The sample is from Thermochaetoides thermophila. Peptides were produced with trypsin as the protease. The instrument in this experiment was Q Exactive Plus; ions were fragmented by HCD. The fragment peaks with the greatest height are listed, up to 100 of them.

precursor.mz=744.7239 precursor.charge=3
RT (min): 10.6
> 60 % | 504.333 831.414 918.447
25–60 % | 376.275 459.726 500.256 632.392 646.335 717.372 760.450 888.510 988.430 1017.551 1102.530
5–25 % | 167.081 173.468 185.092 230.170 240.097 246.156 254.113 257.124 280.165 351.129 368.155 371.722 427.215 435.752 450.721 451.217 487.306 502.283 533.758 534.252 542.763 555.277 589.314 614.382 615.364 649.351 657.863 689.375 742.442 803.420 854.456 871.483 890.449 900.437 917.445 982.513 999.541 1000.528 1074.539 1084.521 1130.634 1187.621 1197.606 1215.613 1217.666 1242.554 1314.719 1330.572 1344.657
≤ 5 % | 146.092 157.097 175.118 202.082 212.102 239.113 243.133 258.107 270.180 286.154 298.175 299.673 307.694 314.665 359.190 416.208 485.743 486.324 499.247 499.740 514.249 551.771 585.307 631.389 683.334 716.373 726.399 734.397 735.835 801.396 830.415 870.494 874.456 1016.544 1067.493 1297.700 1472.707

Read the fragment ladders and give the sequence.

At charge 3+, a precursor m/z of 744.7239 gives a neutral mass of 2231.150 Da.

Beginning at water plus a proton (19.018), read the y ions from the C-terminus:
y1 376.275: +357.257 = K(+229.16)
y2 504.333: +128.058 = Q
y3 632.392: +128.059 = Q
y4 760.450: +128.058 = Q
y5 888.510: +128.060 = Q
y6 1017.551: +129.041 = E
y7 1130.634: +113.083 = L/I
y8 1217.666: +87.032 = S
y9 1314.719: +97.053 = P
Final y -> MH+: 917.44 = a gap, left open

Here is the b series, read from the N-terminus and starting from a proton (1.007):
b(n) 502.283: +501.276 = a gap, left open
b(n) 589.314: +87.031 = S
b(n) 646.335: +57.021 = G
b(n) 717.372: +71.037 = A
b(n) 831.414: +114.042 = N
b(n) 918.447: +87.033 = S
b(n) 1102.530: +184.083 = a gap (could be P + S, in either order)
b(n) 1215.613: +113.083 = L/I
b(n) 1344.657: +129.044 = E
b(n) 1472.707: +128.050 = Q

That gives [501.276 Da]SGANSPSLEQQQQK[TMT6plex]; these steps do not settle the rest. Any L could be I.

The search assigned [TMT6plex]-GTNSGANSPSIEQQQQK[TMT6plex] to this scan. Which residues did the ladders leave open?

[TMT6plex]-GTN accounts for the 501.276 gap (calc. 501.275).
Whole peptide: calculated 2231.155 Da, measured 2231.150.

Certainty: very high, 99%
Marked peaks: 157.097 SP-CO internal, 167.081 SP-H2O internal, 185.092 SP internal, 202.082 NS internal, 230.170 whole tag, 240.097 EQ-H2O internal, 243.133 IE internal, 257.124 QQ internal, 258.107 EQ internal, 280.165 PSI-H2O internal, 298.175 PSI internal, 376.275 y1, 427.215 PSIE internal, 486.324 y2-H2O, 487.306 y2-NH3, 499.247 IEQQ internal, 502.283 b3, 504.333 y2, 555.277 PSIEQ internal, 589.314 b4, 614.382 y3-H2O, 615.364 y3-NH3, 632.392 y3, 646.335 b5, 649.351 y9-NH3 2+, 657.863 y9 2+, 683.334 PSIEQQ internal, 689.375 a6, 717.372 b6, 742.442 y4-H2O, 760.450 y4, 803.420 a7, 831.414 b7, 871.483 y5-NH3, 888.510 y5, 890.449 a8, 900.437 b8-H2O, 918.447 b8, 999.541 y6-H2O, 1000.528 y6-NH3, 1017.551 y6, 1074.539 a10, 1084.521 b10-H2O, 1102.530 b10, 1130.634 y7, 1187.621 a11, 1197.606 b11-H2O, 1215.613 b11, 1217.666 y8, 1297.700 y9-NH3, 1314.719 y9, 1344.657 b12, 1472.707 b13